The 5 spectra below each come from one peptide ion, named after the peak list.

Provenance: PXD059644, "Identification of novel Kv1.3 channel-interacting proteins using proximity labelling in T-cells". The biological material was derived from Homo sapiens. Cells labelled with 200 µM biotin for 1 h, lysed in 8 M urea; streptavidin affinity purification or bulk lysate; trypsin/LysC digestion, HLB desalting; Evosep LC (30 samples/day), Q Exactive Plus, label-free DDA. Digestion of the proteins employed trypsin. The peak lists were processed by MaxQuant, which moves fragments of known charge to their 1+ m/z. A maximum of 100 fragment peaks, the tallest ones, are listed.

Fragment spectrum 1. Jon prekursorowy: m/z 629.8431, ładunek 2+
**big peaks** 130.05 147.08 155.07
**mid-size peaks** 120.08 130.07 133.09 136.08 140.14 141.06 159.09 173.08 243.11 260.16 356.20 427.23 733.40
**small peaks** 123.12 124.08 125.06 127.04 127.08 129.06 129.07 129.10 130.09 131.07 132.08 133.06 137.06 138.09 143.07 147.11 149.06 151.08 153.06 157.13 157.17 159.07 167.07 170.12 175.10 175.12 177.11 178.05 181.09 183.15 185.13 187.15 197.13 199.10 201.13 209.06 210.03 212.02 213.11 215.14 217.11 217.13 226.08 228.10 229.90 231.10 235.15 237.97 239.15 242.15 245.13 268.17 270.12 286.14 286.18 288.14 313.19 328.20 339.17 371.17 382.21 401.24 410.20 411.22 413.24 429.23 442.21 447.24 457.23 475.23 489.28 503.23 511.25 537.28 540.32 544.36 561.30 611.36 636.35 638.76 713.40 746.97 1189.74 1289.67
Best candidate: NQLALATWTIQ
Confidence in the match: 0.99
Molecular formula: C57H91N15O17
Bonds covered: 6 of 10
Protein match: Transferrin receptor protein 1 (TFRC, P02786)
Observed mass: 1257.672 Da
Specificity: one end was not made by the enzyme
Marked peaks: 129.07: y1-H2O+ | 130.05: y1-NH3+ | 147.08: y1+ | 159.09: immonium W | 226.08: b2-NH3+ | 242.15: y2-H2O+ | 243.11: b2+ | 260.16: y2+ | 268.17: internal-LAT-H2O | 286.18: internal-LAT | 313.19: internal-QLA | 328.20: a3+ | 339.17: b3-NH3+ | 356.20: b3+ | 410.20: b4-NH3+ | 427.23: b4+ | 540.32: b5+

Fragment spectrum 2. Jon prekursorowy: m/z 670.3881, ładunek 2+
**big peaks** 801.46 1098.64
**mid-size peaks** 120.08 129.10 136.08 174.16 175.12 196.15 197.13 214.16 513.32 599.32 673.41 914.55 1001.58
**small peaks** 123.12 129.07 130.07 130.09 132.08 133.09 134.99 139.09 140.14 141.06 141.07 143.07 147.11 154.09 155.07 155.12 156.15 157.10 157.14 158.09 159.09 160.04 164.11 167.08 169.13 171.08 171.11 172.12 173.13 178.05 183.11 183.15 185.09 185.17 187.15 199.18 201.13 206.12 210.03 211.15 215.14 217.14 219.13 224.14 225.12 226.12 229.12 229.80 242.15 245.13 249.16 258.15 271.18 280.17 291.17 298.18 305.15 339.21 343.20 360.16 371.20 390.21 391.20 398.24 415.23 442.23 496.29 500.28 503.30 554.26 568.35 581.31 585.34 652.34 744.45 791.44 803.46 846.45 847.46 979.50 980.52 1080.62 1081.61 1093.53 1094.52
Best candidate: QLPSLGAGLLQSR
Confidence in the match: 0.99
Molecular formula: C58H102N18O18
Bonds covered: 9 of 12
Protein match: Protein transport protein Sec24B (SEC24B, O95487)
Observed mass: 1338.762 Da
Specificity: one end was not made by the enzyme
Marked peaks: 158.09: y1-NH3+ | 175.12: y1+ | 214.16: a2+ | 224.14: b2-H2O+ | 225.12: b2-NH3+ | 242.15: b2+ | 280.17: internal-LPS-H2O | 298.18: internal-LPS | 339.21: b3+ | 390.21: y3+ | 503.30: y4+ | 673.41: y6+ | 744.45: y7+ | 801.46: y8+ | 914.55: y9+ | 1001.58: y10+ | 1080.62: y11-H2O+ | 1081.61: y11-NH3+ | 1098.64: y11+

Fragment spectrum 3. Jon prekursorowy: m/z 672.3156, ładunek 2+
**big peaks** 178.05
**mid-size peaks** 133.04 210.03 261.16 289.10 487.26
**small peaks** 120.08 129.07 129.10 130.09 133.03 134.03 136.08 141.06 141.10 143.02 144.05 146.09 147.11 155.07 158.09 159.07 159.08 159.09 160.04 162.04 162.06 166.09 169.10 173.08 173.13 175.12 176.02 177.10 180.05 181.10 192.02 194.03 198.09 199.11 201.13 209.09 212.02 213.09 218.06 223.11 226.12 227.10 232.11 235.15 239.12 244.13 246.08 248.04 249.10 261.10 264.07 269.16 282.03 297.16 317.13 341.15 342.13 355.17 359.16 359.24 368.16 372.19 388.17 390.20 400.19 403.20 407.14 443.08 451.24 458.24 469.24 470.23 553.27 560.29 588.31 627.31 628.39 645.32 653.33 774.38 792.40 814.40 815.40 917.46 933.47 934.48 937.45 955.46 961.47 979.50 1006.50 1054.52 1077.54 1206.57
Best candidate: AGC[Carbamidomethyl]VYFGTPENK as its M+1 isotope
Confidence in the match: 0.90
Molecular formula: C59H87N15O19S
Bonds covered: 10 of 11
Protein match: Tumor necrosis factor alpha-induced protein 3 (TNFAIP3, P21580)
Observed mass: 1342.617 Da (M+1 peak)
Marked peaks: 120.08: immonium F | 129.07: b2+ | 129.10: y1-H2O+ | 130.09: y1-NH3+ | 133.04: immonium C(cam) | 136.08: immonium Y | 147.11: y1+ | 244.13: y2-NH3+ | 261.10: a3+ | 261.16: y2+ | 289.10: b3+ | 317.13: internal-GC[Carbamidomethyl]V | 341.15: internal-PEN | 372.19: y3-H2O+ | 388.17: b4+ | 390.20: y3+ | 403.20: internal-FGTP | 469.24: y4-H2O+ | 470.23: y4-NH3+ | 487.26: y4+ | 588.31: y5+ | 627.31: y6-H2O+ | 645.32: y6+ | 774.38: y7-H2O+ | 792.40: y7+ | 937.45: y8-H2O+ | 955.46: y8+ | 1054.52: y9+

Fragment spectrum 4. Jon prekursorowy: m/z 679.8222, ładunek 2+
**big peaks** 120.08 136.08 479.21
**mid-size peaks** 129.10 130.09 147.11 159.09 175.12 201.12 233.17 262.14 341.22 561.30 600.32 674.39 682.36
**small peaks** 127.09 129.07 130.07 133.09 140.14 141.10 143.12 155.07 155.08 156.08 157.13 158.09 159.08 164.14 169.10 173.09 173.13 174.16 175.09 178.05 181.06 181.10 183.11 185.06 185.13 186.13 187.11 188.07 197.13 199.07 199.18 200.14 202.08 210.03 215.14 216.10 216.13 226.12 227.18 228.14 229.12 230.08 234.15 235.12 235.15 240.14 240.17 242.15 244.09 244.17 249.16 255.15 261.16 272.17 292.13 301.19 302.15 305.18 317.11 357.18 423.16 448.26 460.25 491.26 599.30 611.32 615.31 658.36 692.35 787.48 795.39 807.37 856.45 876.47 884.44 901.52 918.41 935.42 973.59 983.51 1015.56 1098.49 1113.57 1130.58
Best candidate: FLYQDSNWASK
Confidence in the match: 0.95
Molecular formula: C63H87N15O19
Bonds covered: 8 of 10
Protein match: Transferrin receptor protein 1 (TFRC, P02786)
Observed mass: 1357.630 Da
Specificity: one end was not made by the enzyme
Marked peaks: 120.08: immonium F | 129.10: y1-H2O+ | 130.09: y1-NH3+ | 136.08: immonium Y | 147.11: y1+ | 159.09: immonium W | 216.13: y2-H2O+ | 233.17: a2+ | 234.15: y2+ | 261.16: b2+ | 305.18: y3+ | 317.11: internal-DSN | 491.26: y4+ | 692.35: y6+ | 807.37: y7+ | 918.41: y8-NH3+ | 935.42: y8+ | 1098.49: y9+

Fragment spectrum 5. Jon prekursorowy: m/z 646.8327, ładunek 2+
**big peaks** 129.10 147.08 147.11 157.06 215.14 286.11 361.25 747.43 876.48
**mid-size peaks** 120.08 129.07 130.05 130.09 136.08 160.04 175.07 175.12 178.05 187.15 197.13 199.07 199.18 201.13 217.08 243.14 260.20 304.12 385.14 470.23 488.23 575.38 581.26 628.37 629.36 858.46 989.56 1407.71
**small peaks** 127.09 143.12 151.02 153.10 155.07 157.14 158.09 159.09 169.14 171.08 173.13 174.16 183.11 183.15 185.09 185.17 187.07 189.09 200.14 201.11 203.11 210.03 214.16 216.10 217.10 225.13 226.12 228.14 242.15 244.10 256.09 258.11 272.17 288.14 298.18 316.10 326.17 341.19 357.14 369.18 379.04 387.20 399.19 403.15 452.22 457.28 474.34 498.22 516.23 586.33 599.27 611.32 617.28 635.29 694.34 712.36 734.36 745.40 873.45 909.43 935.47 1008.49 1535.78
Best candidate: SSELEGDTITLK
Confidence in the match: 0.99
Molecular formula: C54H93N13O23
Bonds covered: 9 of 11
Protein match: Serine/threonine-protein kinase MARK2 (MARK2, Q7KZI7)
Observed mass: 1291.651 Da
Marked peaks: 129.10: y1-H2O+ | 130.09: y1-NH3+ | 147.08: a2+ | 147.11: y1+ | 157.06: b2-H2O+ | 175.07: b2+ | 260.20: y2+ | 286.11: b3-H2O+ | 304.12: b3+ | 361.25: y3+ | 399.19: b4-H2O+ | 403.15: internal-EGDT | 474.34: y4+ | 575.38: y5+ | 747.43: y7+ | 858.46: y8-H2O+ | 876.48: y8+ | 989.56: y9+